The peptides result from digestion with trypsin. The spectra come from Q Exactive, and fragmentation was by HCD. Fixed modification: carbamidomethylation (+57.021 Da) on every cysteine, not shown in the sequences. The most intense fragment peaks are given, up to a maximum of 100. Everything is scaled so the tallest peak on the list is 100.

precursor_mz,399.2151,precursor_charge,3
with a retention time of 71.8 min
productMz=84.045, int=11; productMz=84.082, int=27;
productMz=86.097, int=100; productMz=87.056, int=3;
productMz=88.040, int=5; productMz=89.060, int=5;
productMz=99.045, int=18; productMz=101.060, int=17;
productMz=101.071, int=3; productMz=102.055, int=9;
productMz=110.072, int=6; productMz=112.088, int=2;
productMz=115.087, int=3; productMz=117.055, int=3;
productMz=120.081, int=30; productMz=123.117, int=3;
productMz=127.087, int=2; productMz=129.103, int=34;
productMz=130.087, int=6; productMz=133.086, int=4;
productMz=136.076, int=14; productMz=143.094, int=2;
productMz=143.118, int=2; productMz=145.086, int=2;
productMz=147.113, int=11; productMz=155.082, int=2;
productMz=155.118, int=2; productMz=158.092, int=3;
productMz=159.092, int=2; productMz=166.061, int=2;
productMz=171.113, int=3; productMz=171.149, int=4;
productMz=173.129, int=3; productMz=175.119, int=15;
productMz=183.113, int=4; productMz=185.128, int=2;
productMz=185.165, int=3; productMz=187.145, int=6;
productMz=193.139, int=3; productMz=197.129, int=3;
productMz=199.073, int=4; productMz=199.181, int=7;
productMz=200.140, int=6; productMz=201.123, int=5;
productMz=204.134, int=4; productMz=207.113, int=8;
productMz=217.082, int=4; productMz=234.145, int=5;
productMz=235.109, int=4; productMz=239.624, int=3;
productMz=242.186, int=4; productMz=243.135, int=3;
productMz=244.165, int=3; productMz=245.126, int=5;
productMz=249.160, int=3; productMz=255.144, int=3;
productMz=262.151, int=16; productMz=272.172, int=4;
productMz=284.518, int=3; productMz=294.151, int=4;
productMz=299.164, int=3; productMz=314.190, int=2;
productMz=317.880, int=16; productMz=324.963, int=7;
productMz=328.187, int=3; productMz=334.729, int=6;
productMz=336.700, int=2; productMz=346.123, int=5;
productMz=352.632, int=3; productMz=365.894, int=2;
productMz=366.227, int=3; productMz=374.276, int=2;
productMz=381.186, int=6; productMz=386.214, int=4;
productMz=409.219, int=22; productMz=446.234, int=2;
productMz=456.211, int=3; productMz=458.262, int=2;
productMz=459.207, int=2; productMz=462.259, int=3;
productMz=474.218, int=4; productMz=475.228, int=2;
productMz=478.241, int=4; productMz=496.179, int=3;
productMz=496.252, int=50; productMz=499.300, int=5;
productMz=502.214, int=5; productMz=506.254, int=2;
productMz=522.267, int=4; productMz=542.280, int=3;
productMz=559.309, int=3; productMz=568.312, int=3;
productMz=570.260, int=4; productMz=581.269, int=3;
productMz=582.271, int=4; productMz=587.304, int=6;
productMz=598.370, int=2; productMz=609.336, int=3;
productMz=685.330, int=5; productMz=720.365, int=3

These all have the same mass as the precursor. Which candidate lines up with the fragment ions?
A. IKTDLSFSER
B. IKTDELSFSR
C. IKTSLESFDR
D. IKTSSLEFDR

Choose B, IKTDELSFSR. Matched b and y ions: 3 for A, 8 for B, 3 for C and 2 for D.

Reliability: 99%
Fragment assignments:
- 84.045: imm E-H2O
- 84.082: imm K-NH3
- 86.097: imm L/I
- 88.040: imm D
- 102.055: imm E
- 112.088: imm R-NH3
- 120.081: imm F
- 158.092: y1-NH3
- 175.119: y1
- 239.624: y4-H2O++
- 242.186: b2
- 245.126: y2-NH3
- 262.151: y2
- 346.123: TDE internal
- 409.219: y3
- 458.262: b4
- 459.207: TDEL internal
- 474.218: KTDE internal
- 478.241: y4-H2O
- 496.252: y4
- 559.309: a5
- 587.304: b5
- 609.336: y5
- 720.365: y6-H2O